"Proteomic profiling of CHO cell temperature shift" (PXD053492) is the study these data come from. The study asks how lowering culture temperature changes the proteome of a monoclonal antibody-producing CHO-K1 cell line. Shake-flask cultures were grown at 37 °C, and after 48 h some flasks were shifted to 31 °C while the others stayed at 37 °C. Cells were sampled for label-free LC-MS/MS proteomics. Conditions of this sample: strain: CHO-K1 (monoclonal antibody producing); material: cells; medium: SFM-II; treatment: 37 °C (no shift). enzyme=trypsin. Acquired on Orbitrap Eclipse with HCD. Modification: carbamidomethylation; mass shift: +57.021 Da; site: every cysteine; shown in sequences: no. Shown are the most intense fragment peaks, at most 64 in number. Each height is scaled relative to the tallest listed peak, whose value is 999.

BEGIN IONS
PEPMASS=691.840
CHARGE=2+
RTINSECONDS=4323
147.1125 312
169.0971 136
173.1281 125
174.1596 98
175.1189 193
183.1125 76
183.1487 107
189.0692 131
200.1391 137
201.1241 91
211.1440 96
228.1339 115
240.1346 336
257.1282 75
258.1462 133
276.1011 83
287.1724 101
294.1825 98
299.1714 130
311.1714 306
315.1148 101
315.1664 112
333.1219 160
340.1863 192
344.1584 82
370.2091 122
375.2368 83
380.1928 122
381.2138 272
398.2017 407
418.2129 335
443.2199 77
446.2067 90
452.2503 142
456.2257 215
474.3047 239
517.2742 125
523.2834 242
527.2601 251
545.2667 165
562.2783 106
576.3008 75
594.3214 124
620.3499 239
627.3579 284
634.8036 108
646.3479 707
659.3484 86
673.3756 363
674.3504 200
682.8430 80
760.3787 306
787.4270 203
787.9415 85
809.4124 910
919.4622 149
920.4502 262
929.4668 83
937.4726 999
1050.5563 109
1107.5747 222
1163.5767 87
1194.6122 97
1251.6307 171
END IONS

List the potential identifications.
MGSGIQYGDVSLR
How sure: confident, 99%
Alternatives: none

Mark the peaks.
m/z 173.1281: internal-SL-CO
m/z 175.1189: y1
m/z 183.1125: internal-SL-H2O
m/z 189.0692: b2
m/z 201.1241: internal-SL
m/z 240.1346: internal-SGI-H2O
m/z 258.1462: internal-SGI
m/z 276.1011: b3
m/z 299.1714: internal-GIQ
m/z 315.1148: b4-H2O
m/z 315.1664: y6-NH3^2+
m/z 333.1219: b4
m/z 375.2368: y3
m/z 418.2129: a5
m/z 446.2067: b5
m/z 474.3047: y4
m/z 517.2742: y9-NH3^2+
m/z 646.3479: y6
m/z 809.4124: y7
m/z 919.4622: y8-H2O
m/z 920.4502: y8-NH3
m/z 937.4726: y8
m/z 1050.5563: y9
m/z 1107.5747: y10
m/z 1194.6122: y11
m/z 1251.6307: y12

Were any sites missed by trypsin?
None were missed.

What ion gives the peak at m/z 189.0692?
You are looking at b2 at m/z 189.0692, which corresponds to the first 2 residues (MG), charge 1+.

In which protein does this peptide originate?
Ras-related protein Rab-4 (Rab4b, A0A9J7GM89), residues 205 to 217.